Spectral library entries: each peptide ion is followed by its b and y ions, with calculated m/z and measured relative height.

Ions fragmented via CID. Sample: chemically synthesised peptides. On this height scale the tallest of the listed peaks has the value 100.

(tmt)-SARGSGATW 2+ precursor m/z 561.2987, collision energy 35
205.097 25 y1
301.185 5 b4^2+
306.145 39 y2
317.202 7 b1
344.701 6 b5^2+
373.211 10 b6^2+
377.182 2 y3
388.239 8 b2
408.730 22 b7^2+
434.203 2 y4
459.254 100 b8^2+
521.235 8 y5
544.340 30 b3
578.257 3 y6
601.362 3 b4
688.394 2 b5
734.358 7 y7
745.415 4 b6
805.395 12 y8
816.453 21 b7
917.500 23 b8

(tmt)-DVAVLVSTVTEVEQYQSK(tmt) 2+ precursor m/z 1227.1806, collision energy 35
376.276 8 y1
444.266 25 b2
463.308 4 y2
515.303 50 b3
591.366 21 y3
614.371 50 b4
727.455 67 b5
754.430 25 y4
770.906 8 y11^2+
826.524 83 b6
863.957 4 y13^2+
882.488 25 y5
913.556 25 b7
970.033 4 y15^2+
1011.531 42 y6
1110.599 33 y7
1113.672 8 b9
1214.719 17 b10
1239.642 21 y8
1340.690 92 y9
1343.762 33 b11
1439.758 42 y10
1442.830 29 b12
1540.806 33 y11
1571.873 21 b13
1627.838 100 y12
1699.932 17 b14
1726.906 50 y13
1839.990 58 y14
1862.995 4 b15
1939.059 21 y15
1991.053 12 b16

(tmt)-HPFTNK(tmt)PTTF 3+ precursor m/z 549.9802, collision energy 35
166.086 1 y1
267.134 5 y2
306.179 3 b3^2+
356.703 2 b4^2+
367.229 17 b1
368.182 3 y3
411.750 1 y5^2+
413.724 3 b5^2+
465.234 38 y4
468.771 2 y6^2+
519.295 3 y7^2+
592.353 100 b6^2+
592.829 54 y8^2+
611.350 4 b3
641.356 19 y9^2+
691.403 8 b8^2+
712.398 1 b4
741.927 4 b9^2+
822.492 3 y5
936.535 3 y6
1037.583 3 y7